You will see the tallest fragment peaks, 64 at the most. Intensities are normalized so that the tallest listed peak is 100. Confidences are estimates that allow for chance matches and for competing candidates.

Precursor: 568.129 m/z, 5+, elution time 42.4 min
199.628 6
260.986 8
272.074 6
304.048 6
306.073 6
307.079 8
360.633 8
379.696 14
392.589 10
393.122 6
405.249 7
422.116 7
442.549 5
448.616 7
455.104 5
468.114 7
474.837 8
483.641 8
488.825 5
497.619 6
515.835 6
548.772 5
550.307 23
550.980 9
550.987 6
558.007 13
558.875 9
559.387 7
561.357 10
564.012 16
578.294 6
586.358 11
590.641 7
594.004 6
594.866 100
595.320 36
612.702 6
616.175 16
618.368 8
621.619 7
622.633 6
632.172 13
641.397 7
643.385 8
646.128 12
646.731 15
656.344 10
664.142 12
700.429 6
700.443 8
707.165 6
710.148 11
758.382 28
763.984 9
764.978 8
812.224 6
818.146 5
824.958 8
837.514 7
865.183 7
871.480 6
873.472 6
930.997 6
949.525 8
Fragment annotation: 595.320 [y4+]; 758.382 [y5+ +Y]; 379.696 [y5++]; 871.480 [y6+ +L]; 824.958 [y12++]; 550.307 [y12+++]; 930.997 [y14++ +PD]; 488.825 [b8++]; 594.866 [b10++ +PD]; 643.385 [b11++ +P]; 763.984 [b13++ +LK]; 564.012 [b14+++ +Y]; 618.368 [b15+++ +Y]; 578.294 [y4-NH3+]; 873.472 [y13-H2O++]; 586.358 [b10-NH3++]; 405.249 [internal LKY]
Top candidate: QRVLRLPLPDPLKYYLLYYREK
Conf.: 0.90
Also possible: -
Modified residues: none
Monoisotopic mass: 2835.6163 Da
Matched intensity: 44%
Backbone bonds with an ion: 9 of 21
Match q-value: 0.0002
Source protein: Protein-L-isoaspartate O-methyltransferase domain-containing protein 2 (Pcmtd2, Q8BHD8)
Residues: 338-359
Protein's organism: Mus musculus
Order not fixed by the main ion series: Q1-L8, P9-D10, L12-K13, Y19-K22

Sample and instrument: The sample was prepared from Mus musculus. Conditions of this sample: material: kidney; extract: endogenous peptide extract. No digest: the peptides were measured without adding a protease. Tandem mass spectra were obtained on timsTOF HT.